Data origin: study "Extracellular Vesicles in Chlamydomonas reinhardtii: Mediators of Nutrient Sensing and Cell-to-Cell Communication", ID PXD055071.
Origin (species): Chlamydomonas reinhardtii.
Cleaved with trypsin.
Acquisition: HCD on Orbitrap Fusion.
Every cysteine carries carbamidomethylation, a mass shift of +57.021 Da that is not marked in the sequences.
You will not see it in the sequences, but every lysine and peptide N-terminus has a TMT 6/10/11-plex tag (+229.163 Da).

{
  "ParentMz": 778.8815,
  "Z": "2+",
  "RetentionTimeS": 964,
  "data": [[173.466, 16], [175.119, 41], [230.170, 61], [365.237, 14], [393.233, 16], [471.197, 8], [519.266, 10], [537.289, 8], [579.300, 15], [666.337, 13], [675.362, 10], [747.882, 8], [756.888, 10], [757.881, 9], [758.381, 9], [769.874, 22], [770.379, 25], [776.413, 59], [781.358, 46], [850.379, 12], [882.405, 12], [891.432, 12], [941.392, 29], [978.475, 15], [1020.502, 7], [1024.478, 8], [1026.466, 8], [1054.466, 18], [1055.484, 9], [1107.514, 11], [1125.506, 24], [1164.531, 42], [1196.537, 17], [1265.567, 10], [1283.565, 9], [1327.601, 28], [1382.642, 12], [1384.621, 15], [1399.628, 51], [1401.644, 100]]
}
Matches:
1. YGSEDCLAASVR (near certain, 99%)
Mods: only the fixed ones; Molecular formula: C62[13C]4H106N17[15N]O23S; Calculated monoisotopic mass: 1555.7503 Da; Error: -1.2 ppm; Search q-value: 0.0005; Protein match: Chitinase (CHLRE_05g245352v5, A0A2K3DSA5); Location: 1283-1294; Protein's organism: Chlamydomonas reinhardtii
Peak labels:
- y1, 175.119
- y7, 776.413
- y8, 891.432
- y10, 1107.514
- y11, 1164.531
- b1, 393.233
- b3, 537.289
- b4, 666.337
- b5, 781.358
- b6, 941.392
- b7, 1054.466
- b8, 1125.506
- b9, 1196.537
- b10, 1283.565
- b11, 1382.642
- b3-H2O, 519.266
- b10-H2O, 1265.567
- a1, 365.237
- precursor-H2O++, 769.874
- precursor-NH3++, 770.379
- tag ion, 230.170